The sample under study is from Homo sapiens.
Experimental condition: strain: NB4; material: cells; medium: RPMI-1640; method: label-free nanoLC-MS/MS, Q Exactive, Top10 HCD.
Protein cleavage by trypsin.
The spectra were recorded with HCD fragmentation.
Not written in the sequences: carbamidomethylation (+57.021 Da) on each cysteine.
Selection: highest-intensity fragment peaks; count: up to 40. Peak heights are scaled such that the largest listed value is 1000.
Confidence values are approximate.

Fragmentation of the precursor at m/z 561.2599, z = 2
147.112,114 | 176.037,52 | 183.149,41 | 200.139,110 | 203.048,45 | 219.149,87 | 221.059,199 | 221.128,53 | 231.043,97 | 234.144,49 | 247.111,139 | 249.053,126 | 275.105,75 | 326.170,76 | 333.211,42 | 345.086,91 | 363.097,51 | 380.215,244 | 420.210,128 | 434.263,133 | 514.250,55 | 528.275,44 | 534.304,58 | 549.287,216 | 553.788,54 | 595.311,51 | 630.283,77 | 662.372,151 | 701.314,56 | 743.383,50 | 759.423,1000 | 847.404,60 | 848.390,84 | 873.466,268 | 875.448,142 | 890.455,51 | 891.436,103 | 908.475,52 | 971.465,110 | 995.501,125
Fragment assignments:
147.112	y_1
333.211	y_3
434.263	y_4
549.287	y_5
662.372	y_6
759.423	y_7
380.215	y_7^2+
363.097	b_3
345.086	b_3-H2O
326.170	int. N(+0.98)PL
514.250	int. PLDTS
Match: CSN(+0.98)PLDTSVK
Certainty: confident
Precursor error: -1.6 ppm
Species: Homo sapiens
Order not shown by the fragments: C1-N3, S8-V9